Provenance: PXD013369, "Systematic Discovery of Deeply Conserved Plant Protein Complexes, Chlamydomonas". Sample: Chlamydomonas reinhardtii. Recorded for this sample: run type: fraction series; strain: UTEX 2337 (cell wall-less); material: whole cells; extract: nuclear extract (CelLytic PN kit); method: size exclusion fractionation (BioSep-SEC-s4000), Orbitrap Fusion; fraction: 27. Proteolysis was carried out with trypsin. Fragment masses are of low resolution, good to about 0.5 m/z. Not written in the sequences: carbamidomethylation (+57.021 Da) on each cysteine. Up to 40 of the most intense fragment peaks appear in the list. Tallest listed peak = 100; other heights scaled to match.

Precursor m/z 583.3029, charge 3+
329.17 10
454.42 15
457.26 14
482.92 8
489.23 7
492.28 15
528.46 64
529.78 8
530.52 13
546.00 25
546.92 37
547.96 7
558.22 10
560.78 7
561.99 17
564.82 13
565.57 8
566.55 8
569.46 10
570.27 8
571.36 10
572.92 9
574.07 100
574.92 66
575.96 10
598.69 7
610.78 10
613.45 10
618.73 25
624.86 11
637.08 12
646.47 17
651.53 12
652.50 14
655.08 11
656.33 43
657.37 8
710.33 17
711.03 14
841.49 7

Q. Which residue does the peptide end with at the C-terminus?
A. Arginine, R.

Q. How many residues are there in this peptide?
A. The peptide is 20 residues long.

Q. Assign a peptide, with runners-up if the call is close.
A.
1) ATRPPGAAGQGQGAAGAGPR [99%]

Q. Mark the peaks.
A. 329.17 = y3 or b3, 454.42 = b10++, 457.26 = y5, 482.92 = b11++, 528.46 = y6, 546.92 = b12++, 566.55 = b13-H2O++, 610.78 = b14++, 613.45 = y15++, 646.47 = b15++, 651.53 = b7, 656.33 = y8, 657.37 = y8 isotope, 710.33 = y17++ or b17++, 841.49 = y10

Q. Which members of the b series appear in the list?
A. b7, b10, b11, b12, b14 and b15.

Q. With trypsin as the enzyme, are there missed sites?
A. Count: 0.

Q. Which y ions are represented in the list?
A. y5, y6, y8, y10 and y15.

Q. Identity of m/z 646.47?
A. Peak m/z 646.47 -> b15++: the first 15 residues (ATRPPGAAGQGQGAA), charge 2+.